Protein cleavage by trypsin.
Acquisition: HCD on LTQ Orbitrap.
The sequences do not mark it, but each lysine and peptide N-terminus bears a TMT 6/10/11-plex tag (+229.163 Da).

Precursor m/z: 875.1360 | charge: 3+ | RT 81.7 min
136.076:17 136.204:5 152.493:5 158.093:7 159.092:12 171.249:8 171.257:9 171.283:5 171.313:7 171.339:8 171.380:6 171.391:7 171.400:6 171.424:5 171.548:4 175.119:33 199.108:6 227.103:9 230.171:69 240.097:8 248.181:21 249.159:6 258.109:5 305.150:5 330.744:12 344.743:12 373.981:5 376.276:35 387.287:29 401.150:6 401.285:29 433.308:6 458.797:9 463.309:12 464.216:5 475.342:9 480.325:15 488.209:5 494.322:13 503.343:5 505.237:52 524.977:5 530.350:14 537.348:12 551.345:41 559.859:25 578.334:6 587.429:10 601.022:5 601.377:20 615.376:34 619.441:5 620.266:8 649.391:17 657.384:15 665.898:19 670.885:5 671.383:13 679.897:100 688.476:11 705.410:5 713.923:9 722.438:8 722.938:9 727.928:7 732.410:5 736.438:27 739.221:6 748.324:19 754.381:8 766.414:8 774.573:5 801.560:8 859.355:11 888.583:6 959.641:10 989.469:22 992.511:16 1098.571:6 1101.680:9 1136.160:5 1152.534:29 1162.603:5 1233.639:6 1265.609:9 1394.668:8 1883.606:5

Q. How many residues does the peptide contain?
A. 17 residues in total.

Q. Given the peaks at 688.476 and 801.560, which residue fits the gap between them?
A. The match is leucine or isoleucine (L/I): gap 113.084, residue mass 113.084.

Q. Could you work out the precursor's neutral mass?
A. M = (m/z − 1.00728) × 3 = 2622.386 Da.

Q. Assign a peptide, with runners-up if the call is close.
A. KTLWNQELYIQQDNSER [99%]

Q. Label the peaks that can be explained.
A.
m/z 679.897: b7^2
m/z 230.171: cleaved tag
m/z 505.237: y4
m/z 551.345: b5^2
m/z 615.376: b6^2
m/z 175.119: y1
m/z 1152.534: y9
m/z 401.285: b3^2
m/z 736.438: b8^2
m/z 989.469: y8
m/z 748.324: y6
m/z 136.076: imm. Y
m/z 671.383: b7-17^2
m/z 494.322: b4^2
m/z 344.743: b2^2
m/z 159.092: imm. W
m/z 688.476: b2
m/z 859.355: y7-17
m/z 587.429: b1
m/z 1101.680: b5
m/z 1265.609: y10
m/z 801.560: b3
m/z 240.097: internal-QE-18
m/z 1394.668: y11
m/z 620.266: y5
m/z 727.928: b8-17^2
m/z 158.093: y1-17
m/z 258.109: internal-QE
m/z 670.885: b7-18^2
m/z 488.209: y4-17

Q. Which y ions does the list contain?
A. y1, y4, y5, y6, y8, y9, y10 and y11.

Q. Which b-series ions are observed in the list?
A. b1, b2, b3, b4, b5, b6, b7 and b8.

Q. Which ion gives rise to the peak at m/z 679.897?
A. The signal at m/z 679.897 is annotated b7^2: the first 7 residues (KTLWNQE), charge 2+.